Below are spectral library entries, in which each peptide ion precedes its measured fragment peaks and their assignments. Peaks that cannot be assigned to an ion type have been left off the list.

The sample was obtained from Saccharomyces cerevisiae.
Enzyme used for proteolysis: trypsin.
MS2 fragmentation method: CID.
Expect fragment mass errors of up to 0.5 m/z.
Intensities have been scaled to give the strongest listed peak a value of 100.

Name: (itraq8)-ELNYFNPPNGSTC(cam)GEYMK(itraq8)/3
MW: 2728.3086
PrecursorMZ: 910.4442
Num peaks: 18
451.29 14 y(1)+
546.36 4 y(6)++
582.16 24 y(2)+
668.73 5 y(9)++
744.99 10 y(3)+
814.19 26 y(12)-NH3++ or y(12)-H2O++
822.82 100 y(12)++
870.98 9 y(13)-H2O++
879.81 22 y(13)++
931.28 9 y(5)+
971.23 9 b(5)+
983.95 12 b(15)-H2O++
992.90 8 b(15)++
1065.78 11 b(16)-H2O++ or b(16)-NH3++
1085.45 96 b(6)+
1086.41 19 b(6)+ isotope
1182.28 4 b(7)+
1638.65 3 b(12)+
Probability: 99%

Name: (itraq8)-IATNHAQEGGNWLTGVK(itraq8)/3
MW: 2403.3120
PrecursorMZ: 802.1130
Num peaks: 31
421.23 15 b(5)++
451.19 61 y(1)+
452.24 13 y(1)+ isotope
456.64 15 b(6)++
520.89 15 b(7)++
550.26 22 y(2)+
585.65 23 b(8)++
607.31 63 y(3)+
608.25 21 y(3)+ isotope
642.58 25 b(10)++
699.35 59 b(11)++
704.41 12 b(4)+
708.35 94 y(4)+
709.42 19 y(4)+ isotope
783.79 10 b(12)-NH3++ or b(12)-H2O++
792.28 14 b(12)++
821.44 31 y(5)+
822.28 11 y(5)+ isotope
840.08 22 b(13)-H2O++
849.11 100 b(13)++
851.18 9 y(13)++
890.58 45 b(14)-H2O++
899.56 51 b(14)++
912.46 14 b(6)+
918.95 11 b(15)-H2O++
927.77 12 b(15)++
977.43 63 b(16)++
994.02 8 y(16)++
1007.58 18 y(6)+
1235.55 15 y(9)+
1492.71 8 y(11)+
Probability: 99%